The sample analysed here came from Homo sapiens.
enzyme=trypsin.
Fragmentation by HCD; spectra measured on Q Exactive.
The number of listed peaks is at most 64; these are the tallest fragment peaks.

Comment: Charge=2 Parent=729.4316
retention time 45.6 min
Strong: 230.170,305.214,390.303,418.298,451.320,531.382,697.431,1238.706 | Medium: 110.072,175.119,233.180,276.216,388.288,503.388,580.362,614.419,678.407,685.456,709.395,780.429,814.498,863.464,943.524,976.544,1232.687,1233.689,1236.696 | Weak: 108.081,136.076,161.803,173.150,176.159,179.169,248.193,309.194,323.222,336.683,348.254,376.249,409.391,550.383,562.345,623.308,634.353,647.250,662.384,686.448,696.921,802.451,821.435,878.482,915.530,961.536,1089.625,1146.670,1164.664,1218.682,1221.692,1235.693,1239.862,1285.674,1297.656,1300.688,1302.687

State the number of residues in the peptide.
7 residues in total.

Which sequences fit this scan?
[TMTpro]-LLM[Oxidation]AEEK[TMTpro]
Est. probability: 95%

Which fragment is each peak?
[(305.214, "tag ion"), (390.303, "a1"), (418.298, "b1"), (451.320, "y1"), (503.388, "a2"), (531.382, "b2"), (562.345, "y2-H2O"), (580.362, "y2"), (614.419, "b3-CH4SO"), (678.407, "b3"), (685.456, "b4-CH4SO"), (709.395, "y3"), (780.429, "y4"), (814.498, "b5-CH4SO"), (878.482, "b5")]

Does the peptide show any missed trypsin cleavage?
The peptide contains none.

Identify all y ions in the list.
y1, y2, y3 and y4.

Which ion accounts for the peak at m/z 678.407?
Ion: b3. m/z: 678.407. Corresponds to the first 3 residues (LLM), charge 1+.